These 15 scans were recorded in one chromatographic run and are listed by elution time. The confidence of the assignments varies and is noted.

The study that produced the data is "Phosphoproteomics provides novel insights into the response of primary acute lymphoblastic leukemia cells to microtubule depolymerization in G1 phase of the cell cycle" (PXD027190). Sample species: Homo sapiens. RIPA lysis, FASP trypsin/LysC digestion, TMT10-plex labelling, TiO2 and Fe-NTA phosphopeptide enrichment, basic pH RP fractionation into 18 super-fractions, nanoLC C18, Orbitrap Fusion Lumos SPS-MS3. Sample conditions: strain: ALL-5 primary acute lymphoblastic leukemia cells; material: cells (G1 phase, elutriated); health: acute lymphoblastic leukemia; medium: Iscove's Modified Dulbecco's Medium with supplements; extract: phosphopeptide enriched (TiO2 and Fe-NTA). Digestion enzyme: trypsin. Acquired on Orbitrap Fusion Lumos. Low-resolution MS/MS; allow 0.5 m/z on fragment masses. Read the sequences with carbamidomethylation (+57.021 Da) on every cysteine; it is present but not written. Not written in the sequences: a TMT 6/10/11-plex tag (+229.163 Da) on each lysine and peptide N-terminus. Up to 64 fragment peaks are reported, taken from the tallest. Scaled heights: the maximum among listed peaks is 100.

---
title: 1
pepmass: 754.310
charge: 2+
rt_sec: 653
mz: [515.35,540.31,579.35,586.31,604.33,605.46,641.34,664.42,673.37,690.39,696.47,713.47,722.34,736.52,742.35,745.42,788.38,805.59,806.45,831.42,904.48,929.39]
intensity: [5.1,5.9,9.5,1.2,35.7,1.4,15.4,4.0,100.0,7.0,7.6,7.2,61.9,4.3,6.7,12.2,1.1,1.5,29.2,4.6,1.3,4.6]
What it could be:
* M(ox)SDTGS(ph)PGM(ox)QR (85%)
Labelled peaks:
579.35  b3
604.33  y5
605.46  y5 M+1
673.37  y6-H3PO4
745.42  p-H2O^2+
806.45  b6-H3PO4
831.42  y8-H3PO4
904.48  b6
929.39  y8

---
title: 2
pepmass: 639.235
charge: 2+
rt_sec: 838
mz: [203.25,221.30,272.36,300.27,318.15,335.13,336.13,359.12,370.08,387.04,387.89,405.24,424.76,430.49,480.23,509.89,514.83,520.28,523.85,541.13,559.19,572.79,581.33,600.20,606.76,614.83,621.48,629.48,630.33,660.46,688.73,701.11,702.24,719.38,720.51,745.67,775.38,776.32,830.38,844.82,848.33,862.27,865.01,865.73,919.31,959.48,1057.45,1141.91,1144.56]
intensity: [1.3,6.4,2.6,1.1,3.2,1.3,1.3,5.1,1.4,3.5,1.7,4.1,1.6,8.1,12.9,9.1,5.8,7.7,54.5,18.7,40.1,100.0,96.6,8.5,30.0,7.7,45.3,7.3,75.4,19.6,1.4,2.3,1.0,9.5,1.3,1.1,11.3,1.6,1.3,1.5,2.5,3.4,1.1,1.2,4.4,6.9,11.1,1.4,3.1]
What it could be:
* EAETDS(ph)DSD (98%)
Labelled peaks:
221.30  y2
318.15  y3-H2O
336.13  y3
359.12  b1
405.24  y4-H3PO4
430.49  b2
520.28  y5-H3PO4
541.13  b3-H2O
559.19  b3
600.20  y5-H2O
621.48  y6-H3PO4
630.33  p-H2O^2+
660.46  b4
701.11  y6-H2O
702.24  y6-H2O M+1
719.38  y6
720.51  y6 M+1
775.38  b5
776.32  b5 M+1
848.33  y7
919.31  y8
959.48  b7-H3PO4
1057.45  b7
1144.56  b8

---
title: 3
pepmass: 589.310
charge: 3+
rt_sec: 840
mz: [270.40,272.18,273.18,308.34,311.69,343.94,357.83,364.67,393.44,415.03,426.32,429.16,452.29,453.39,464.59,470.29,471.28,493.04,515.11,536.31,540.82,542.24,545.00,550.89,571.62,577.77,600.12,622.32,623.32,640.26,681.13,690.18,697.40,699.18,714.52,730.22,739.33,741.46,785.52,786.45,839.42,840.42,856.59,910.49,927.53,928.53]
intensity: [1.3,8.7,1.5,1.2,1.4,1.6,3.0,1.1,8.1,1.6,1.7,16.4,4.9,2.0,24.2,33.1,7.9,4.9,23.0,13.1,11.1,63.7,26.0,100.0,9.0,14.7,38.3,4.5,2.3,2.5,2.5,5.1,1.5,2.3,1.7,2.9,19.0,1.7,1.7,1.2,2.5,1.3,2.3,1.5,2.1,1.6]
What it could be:
* RAASVAAATTS(ph)PTPR (95%)
Labelled peaks:
272.18  y2
357.83  b5^2+
393.44  b6^2+
429.16  b7^2+ or a2
452.29  y4-H2O
453.39  y4-H2O M+1
464.59  b8^2+
470.29  y4
471.28  y4 M+1
515.11  b9^2+
600.12  b11-H3PO4^2+
640.26  y6-H3PO4
699.18  b13-H3PO4^2+
739.33  b13-NH3^2+ or b13-H2O^2+
741.46  y7-H3PO4
839.42  y7
840.42  y7 M+1
856.59  b7
927.53  b8

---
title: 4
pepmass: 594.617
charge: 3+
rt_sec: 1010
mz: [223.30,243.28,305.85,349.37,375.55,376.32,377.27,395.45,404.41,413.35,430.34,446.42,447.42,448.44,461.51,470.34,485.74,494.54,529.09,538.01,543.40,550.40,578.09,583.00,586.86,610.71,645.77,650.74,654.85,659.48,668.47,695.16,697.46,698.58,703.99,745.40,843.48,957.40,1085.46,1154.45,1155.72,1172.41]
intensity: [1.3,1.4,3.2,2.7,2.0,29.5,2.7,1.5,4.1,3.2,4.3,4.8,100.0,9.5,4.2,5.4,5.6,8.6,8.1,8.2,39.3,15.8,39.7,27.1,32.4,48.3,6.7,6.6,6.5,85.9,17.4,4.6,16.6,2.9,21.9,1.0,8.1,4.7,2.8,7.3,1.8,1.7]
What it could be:
* SES(ph)TENQSYAK (65%)
* SEST(ph)ENQSYAK (25%)
* S(ph)ESTENQSYAK (10%)
Labelled peaks, taking the likeliest candidate:
305.85  y3^2+
349.37  y4^2+
376.32  y1
377.27  y1 M+1
404.41  y5-H2O^2+
446.42  b2
447.42  y2
448.44  y2 M+1
461.51  y6-H2O^2+
494.54  b7-H3PO4^2+
538.01  b8-H3PO4^2+
543.40  b7^2+
578.09  b8-H2O^2+
586.86  b8^2+
610.71  y3
654.85  b10-H3PO4^2+
659.48  b9-H2O^2+
668.47  b9^2+
697.46  y4
698.58  y4 M+1
703.99  b10^2+
745.40  b5-H3PO4
843.48  b5
957.40  b6
1085.46  b7

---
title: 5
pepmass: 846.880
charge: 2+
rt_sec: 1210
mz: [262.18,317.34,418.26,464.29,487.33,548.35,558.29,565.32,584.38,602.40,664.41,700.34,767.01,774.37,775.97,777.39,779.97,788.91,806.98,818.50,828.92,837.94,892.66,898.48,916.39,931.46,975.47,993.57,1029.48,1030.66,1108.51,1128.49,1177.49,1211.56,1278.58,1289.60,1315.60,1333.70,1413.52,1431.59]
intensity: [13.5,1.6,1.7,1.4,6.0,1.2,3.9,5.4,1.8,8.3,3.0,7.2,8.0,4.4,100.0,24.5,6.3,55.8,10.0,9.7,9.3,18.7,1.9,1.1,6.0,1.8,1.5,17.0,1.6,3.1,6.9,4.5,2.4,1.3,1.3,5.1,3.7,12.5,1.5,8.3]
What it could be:
* STS(ph)DTDLVTSDSR (95%)
Labelled peaks:
262.18  y2
418.26  b2
464.29  y4
487.33  b3-H3PO4
565.32  y5
602.40  b4-H3PO4
664.41  y6
700.34  b4
777.39  y7
818.50  b6-H3PO4
837.94  p-H2O^2+
916.39  b6
931.46  b7-H3PO4
975.47  y9-H2O
993.57  y9
1029.48  b7
1030.66  b8-H3PO4
1108.51  y10
1128.49  b8
1177.49  y11-H3PO4
1211.56  b9-H2O
1278.58  y12-H3PO4
1333.70  b11-H3PO4
1431.59  b11

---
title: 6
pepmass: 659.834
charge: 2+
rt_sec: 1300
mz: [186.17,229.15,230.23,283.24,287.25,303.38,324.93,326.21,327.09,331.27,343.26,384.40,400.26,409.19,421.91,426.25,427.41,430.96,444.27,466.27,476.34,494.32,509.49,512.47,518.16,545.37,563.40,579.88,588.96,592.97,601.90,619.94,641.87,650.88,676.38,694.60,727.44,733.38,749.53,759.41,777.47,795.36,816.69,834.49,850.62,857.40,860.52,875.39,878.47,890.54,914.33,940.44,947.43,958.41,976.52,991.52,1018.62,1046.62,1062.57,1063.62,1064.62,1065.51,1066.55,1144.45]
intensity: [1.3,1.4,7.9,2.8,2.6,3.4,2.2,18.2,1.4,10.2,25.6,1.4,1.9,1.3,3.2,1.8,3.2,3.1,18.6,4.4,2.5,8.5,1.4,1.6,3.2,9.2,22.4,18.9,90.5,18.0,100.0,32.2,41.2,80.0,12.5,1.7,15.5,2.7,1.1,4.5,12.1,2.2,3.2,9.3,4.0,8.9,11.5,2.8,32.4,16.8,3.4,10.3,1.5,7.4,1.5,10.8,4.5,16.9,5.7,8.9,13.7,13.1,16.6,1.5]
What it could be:
* TYS(ph)LTTPAR (98%)
Labelled peaks:
303.38  a1
326.21  y3-NH3
331.27  b1
343.26  y3
427.41  y4-NH3
444.27  y4
466.27  a2
476.34  b2-H2O
494.32  b2
545.37  y5
563.40  b3-H3PO4
650.88  p-H2O^2+
676.38  b4-H3PO4
727.44  y7-H3PO4
777.47  b5-H3PO4
857.40  b5-H2O
875.39  b5
878.47  b6-H3PO4
890.54  y8-H3PO4
958.41  b6-H2O
976.52  b6
1046.62  b8-H3PO4

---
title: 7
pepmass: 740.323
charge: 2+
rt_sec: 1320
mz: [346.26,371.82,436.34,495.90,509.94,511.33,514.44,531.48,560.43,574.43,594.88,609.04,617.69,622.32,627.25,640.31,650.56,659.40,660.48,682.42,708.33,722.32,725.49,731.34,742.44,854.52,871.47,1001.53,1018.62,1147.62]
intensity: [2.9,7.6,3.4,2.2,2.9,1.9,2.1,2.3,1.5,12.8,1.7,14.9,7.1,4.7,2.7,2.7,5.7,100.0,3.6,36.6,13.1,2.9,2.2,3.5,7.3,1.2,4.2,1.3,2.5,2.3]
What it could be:
* QRIDEFES(ph)M(ox) (99%)
Labelled peaks:
511.33  y4-H3PO4
514.44  b2
574.43  b7^2+
609.04  y4 or b8-H3PO4^2+
627.25  b3
640.31  y5-H3PO4
725.49  b4-NH3
731.34  p-H2O^2+
742.44  b4
854.52  b5-NH3
871.47  b5
1001.53  b6-NH3
1018.62  b6
1147.62  b7

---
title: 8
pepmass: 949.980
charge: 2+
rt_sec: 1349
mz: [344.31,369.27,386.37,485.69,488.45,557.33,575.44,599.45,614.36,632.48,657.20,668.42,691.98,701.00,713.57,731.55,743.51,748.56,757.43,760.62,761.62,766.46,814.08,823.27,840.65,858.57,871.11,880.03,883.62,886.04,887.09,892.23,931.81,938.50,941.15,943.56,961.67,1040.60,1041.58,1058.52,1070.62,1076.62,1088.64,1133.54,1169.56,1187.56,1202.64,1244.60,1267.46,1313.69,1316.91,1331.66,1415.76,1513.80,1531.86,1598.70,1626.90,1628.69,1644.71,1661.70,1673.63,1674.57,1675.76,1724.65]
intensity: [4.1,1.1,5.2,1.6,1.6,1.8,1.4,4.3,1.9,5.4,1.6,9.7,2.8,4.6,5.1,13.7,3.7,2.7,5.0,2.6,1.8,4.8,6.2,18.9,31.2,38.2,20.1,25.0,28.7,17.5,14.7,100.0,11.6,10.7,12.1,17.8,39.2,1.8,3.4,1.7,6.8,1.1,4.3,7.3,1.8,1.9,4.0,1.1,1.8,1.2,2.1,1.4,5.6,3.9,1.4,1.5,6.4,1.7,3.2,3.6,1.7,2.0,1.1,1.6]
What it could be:
* RVNS(ph)GDTEVGSSLLR (90%)
* RVNSGDTEVGS(ph)SLLR (5%)
Labelled peaks, taking the likeliest candidate:
386.37  b1
488.45  y4
575.44  y5
599.45  b3
632.48  y6
668.42  b4-H3PO4
701.00  b12-H3PO4^2+
713.57  y7-H2O
731.55  y7
748.56  b4-H2O
766.46  b4
814.08  b14-H3PO4^2+
840.65  b6-H3PO4
938.50  b6
941.15  p-H2O^2+
943.56  y9-H2O
961.67  y9
1070.62  b8-H3PO4
1133.54  y11
1202.64  y12-H3PO4
1313.69  b11-H3PO4
1316.91  y13-H3PO4
1415.76  y14-H3PO4
1626.90  b14-H3PO4

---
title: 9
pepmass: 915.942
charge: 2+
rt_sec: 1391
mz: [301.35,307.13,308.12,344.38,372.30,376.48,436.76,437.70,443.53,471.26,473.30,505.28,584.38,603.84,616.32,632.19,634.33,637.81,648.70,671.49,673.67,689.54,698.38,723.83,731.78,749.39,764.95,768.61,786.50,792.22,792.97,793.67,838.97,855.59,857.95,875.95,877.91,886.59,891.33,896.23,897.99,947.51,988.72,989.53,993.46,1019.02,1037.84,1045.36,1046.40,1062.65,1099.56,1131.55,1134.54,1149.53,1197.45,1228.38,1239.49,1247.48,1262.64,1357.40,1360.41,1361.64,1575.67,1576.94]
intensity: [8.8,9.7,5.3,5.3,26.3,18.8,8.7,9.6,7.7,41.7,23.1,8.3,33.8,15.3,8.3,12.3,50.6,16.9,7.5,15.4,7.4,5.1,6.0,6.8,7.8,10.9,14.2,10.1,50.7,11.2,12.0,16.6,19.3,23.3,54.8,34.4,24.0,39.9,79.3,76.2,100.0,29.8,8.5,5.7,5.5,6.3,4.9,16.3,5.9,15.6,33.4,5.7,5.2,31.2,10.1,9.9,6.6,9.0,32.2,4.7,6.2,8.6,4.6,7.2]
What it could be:
* AAVLSDS(ph)EDEEK (99%)
Labelled peaks:
301.35  b1
344.38  a2
372.30  b2
376.48  y1
443.53  a3
471.26  b3
505.28  y2
584.38  b4
616.32  y3-H2O
634.33  y3
671.49  b5
749.39  y4
768.61  b6-H2O
786.50  b6
855.59  b7-H3PO4
947.51  y6-H3PO4
1045.36  y6
1046.40  y6 M+1
1062.65  y7-H3PO4
1099.56  b9-H3PO4
1149.53  y8-H3PO4
1197.45  b9
1247.48  y8
1262.64  y9-H3PO4
1357.40  b11-H3PO4
1360.41  y9
1361.64  y10-H3PO4

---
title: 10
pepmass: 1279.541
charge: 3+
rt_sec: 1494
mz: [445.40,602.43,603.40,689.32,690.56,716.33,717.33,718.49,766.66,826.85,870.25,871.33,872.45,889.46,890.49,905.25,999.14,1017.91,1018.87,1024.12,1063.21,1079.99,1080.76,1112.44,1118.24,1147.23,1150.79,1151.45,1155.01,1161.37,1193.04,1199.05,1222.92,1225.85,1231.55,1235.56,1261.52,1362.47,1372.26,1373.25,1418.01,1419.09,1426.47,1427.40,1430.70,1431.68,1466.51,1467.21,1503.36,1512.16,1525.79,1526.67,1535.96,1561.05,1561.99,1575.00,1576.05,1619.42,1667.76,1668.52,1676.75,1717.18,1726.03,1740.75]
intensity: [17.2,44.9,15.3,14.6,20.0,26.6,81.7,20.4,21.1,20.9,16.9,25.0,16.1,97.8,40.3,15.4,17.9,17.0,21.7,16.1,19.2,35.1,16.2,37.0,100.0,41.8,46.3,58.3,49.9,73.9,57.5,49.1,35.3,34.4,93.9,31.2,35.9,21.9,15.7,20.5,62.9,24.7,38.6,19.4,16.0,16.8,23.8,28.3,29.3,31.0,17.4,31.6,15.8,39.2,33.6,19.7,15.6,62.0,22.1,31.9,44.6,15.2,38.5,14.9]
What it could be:
* TRDDGDEEGLLTHSEEELEHS(ph)QDTDADDGALQ (75%)
* TRDDGDEEGLLTHSEEELEHSQDT(ph)DADDGALQ (5%)
* TRDDGDEEGLLTHS(ph)EEELEHSQDTDADDGALQ (5%)
Labelled peaks, taking the likeliest candidate:
445.40  b6^2+
602.43  b3
603.40  b3 M+1
689.32  y7
716.33  b11^2+
717.33  b4
718.49  b4 M+1
766.66  b12^2+
871.33  b6-H2O
872.45  b6-H2O M+1
889.46  b6
890.49  b6 M+1
905.25  y9
1063.21  b17-H2O^2+
1112.44  b27^3+
1150.79  b28^3+
1155.01  y21-H3PO4^2+
1193.04  b19^2+
1261.52  b20^2+
1418.01  b23-H3PO4^2+
1430.70  b11
1431.68  b11 M+1
1466.51  b23^2+
1525.79  b25-H3PO4^2+
1561.05  y28^2+ or b26-H3PO4^2+
1575.00  b25^2+
1667.76  b27^2+

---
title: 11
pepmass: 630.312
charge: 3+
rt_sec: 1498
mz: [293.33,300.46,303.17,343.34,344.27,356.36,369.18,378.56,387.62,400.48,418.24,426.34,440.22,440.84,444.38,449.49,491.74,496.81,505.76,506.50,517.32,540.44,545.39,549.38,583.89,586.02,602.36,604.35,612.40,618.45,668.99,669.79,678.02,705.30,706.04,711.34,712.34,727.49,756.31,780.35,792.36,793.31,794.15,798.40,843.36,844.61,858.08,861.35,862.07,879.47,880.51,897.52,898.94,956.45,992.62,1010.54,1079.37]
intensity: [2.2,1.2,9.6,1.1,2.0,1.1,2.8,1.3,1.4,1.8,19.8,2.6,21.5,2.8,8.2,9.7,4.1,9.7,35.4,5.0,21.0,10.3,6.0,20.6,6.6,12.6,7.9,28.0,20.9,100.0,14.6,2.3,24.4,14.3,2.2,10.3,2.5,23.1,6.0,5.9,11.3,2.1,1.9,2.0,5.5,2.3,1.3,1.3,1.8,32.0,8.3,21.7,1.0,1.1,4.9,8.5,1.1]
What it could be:
* SGS(ph)GISVISSTSVDQR (55%)
* S(ph)GSGISVISSTSVDQR (40%)
Labelled peaks, taking the likeliest candidate:
303.17  y2
418.24  y3
440.22  y8^2+
449.49  b7^2+
496.81  y9^2+ or b8-H2O^2+
505.76  b8^2+
517.32  y4
540.44  b9-H2O^2+
549.38  b9^2+
583.89  b10-H2O^2+
604.35  y5
678.02  b12-H2O^2+
705.30  y6
711.34  b5
712.34  b5 M+1
727.49  b13-H2O^2+
780.35  b6-H2O
792.36  y7
793.31  y7 M+1
798.40  b6
879.47  y8
880.51  y8 M+1
897.52  b7
1010.54  b8

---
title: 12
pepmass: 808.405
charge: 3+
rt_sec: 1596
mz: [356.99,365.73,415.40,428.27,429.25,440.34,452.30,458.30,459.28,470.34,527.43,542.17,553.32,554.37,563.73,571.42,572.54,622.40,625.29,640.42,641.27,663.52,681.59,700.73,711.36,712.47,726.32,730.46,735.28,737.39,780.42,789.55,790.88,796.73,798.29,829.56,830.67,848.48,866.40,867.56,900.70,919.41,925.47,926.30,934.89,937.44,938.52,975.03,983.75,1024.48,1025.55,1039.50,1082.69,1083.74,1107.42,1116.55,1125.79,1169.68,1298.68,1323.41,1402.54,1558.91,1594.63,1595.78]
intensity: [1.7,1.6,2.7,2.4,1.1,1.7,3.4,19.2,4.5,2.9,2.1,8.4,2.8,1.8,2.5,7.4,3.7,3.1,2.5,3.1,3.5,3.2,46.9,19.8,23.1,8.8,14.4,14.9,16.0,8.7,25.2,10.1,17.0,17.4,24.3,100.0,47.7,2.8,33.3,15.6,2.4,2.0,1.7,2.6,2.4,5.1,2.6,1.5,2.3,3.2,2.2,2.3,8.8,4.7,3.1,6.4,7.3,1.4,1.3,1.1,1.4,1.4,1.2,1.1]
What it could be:
* GAASTLVPGVSETSASPGS(ph)PSVR (90%)
Labelled peaks:
458.30  y4
459.28  y4 M+1
527.43  y5-H3PO4
542.17  b10^2+
563.73  y11^2+
622.40  y13-H3PO4^2+
625.29  y5
681.59  y7-H3PO4
700.73  b13^2+ or y15-H3PO4^2+
730.46  b6
735.28  b14-H2O^2+ or b14-NH3^2+
798.29  y16^2+ or y17-H3PO4^2+
829.56  b7
830.67  b7 M+1
848.48  y8-H2O
866.40  y8
867.56  y8 M+1
937.44  y9
938.52  y9 M+1
1024.48  y10
1025.55  y10 M+1
1082.69  b10
1083.74  b10 M+1
1107.42  y11-H2O
1169.68  b11
1298.68  b12
1595.78  y17-H3PO4

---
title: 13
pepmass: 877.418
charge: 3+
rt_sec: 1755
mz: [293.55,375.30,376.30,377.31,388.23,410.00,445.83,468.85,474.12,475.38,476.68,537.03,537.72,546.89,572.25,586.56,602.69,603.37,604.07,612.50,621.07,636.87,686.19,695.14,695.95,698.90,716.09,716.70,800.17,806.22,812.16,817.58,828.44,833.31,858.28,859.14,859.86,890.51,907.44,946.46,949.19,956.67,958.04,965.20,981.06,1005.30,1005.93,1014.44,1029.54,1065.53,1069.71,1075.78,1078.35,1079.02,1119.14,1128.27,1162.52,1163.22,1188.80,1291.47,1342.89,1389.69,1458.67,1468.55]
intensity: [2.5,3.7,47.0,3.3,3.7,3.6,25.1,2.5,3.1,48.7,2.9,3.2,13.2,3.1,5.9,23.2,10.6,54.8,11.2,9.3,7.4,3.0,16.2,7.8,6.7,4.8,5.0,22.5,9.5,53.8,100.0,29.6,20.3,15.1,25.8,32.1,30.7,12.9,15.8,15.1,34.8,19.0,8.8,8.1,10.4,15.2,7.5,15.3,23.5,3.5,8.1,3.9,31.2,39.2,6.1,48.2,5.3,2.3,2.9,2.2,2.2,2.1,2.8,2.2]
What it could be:
* RIIYDS(ph)DS(ph)ESEETLQVK (95%)
Labelled peaks:
376.30  y1
377.31  y1 M+1
388.23  b4^2+
445.83  b5^2+
475.38  y2
537.72  b7-H3PO4^2+
603.37  y3
612.50  b3
686.19  b9-H3PO4^2+
716.70  y4
817.58  y5
858.28  b12-H3PO4^2+
890.51  b5
907.44  b12^2+
946.46  y6
949.19  b13-H2O^2+
958.04  b13^2+
1014.44  b14^2+
1029.54  b15-H3PO4^2+ or a6
1069.71  b15-H2O^2+
1075.78  y7
1078.35  b15^2+
1119.14  b16-H2O^2+
1128.27  b16^2+
1458.67  y10
1468.55  b9

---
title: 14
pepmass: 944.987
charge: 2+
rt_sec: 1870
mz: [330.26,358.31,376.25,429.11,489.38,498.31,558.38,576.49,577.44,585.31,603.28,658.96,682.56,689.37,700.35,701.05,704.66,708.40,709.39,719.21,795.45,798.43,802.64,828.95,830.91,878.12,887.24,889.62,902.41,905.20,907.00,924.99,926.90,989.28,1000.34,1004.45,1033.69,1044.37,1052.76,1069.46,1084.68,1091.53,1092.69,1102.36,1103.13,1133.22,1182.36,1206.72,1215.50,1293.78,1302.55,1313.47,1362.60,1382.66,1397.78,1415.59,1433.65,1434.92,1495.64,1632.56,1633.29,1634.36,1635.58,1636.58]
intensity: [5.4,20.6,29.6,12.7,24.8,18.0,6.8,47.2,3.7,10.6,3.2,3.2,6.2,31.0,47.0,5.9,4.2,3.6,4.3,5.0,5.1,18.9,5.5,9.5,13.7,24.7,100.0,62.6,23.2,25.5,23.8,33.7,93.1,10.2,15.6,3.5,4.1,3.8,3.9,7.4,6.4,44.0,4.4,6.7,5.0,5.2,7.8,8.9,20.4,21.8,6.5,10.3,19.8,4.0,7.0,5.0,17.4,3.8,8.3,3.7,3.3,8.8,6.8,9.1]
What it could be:
* QAS(ph)SDSDSILSLK (85%)
* QASS(ph)DSDSILSLK (10%)
Labelled peaks, taking the likeliest candidate:
330.26  a1
358.31  b1
376.25  y1
429.11  b2
489.38  y2
498.31  b3-H3PO4
558.38  y3-H2O
576.49  y3
577.44  y3 M+1
585.31  b4-H3PO4
689.37  y4
700.35  b5-H3PO4
798.43  b5
802.64  y5
889.62  y6
902.41  b7-H3PO4
989.28  b8-H3PO4
1000.34  b7
1004.45  y7
1069.46  b8-H2O
1091.53  y8
1092.69  y8 M+1
1102.36  b9-H3PO4
1182.36  b9-H2O
1206.72  y9
1215.50  b10-H3PO4
1293.78  y10
1302.55  b11-H3PO4
1313.47  b10
1362.60  y11-H3PO4
1382.66  b11-H2O
1415.59  b12-H3PO4
1433.65  y12-H3PO4
1495.64  b12-H2O

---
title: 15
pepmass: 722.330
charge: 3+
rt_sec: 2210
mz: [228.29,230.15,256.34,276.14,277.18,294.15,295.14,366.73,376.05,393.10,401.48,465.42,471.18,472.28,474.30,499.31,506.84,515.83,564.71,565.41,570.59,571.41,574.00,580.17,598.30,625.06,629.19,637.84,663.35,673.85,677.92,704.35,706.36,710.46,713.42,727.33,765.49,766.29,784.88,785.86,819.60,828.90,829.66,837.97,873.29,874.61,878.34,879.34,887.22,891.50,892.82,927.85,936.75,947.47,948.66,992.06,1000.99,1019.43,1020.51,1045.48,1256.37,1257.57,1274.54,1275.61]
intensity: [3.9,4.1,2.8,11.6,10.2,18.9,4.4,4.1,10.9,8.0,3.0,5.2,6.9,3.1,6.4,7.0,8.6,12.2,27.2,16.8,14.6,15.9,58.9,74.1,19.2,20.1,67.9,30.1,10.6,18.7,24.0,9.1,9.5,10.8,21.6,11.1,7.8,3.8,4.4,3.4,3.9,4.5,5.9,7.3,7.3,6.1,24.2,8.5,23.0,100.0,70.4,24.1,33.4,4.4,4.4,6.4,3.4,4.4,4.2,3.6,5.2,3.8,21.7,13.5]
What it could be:
* STGSTS(ph)SQTQPGTGWVQF (60%)
* STGS(ph)TSSQTQPGTGWVQF (10%)
* S(ph)TGSTSSQTQPGTGWVQF (5%)
* STGSTSS(ph)QTQPGTGWVQF (5%)
Labelled peaks, taking the likeliest candidate:
276.14  y2-H2O
294.15  y2
376.05  y3-NH3
393.10  y3
564.71  b9-H2O^2+
574.00  b9^2+
629.19  b10-H2O^2+
637.84  b10^2+
663.35  b5
765.49  b13^2+
784.88  b14-H2O^2+
819.60  b7-H3PO4
837.97  b15-H3PO4^2+
887.22  b15^2+ or b16-H3PO4^2+
891.50  y8
936.75  b16^2+
947.47  b8-H3PO4
1019.43  y9
1045.48  b8
1274.54  b10
1275.61  b10 M+1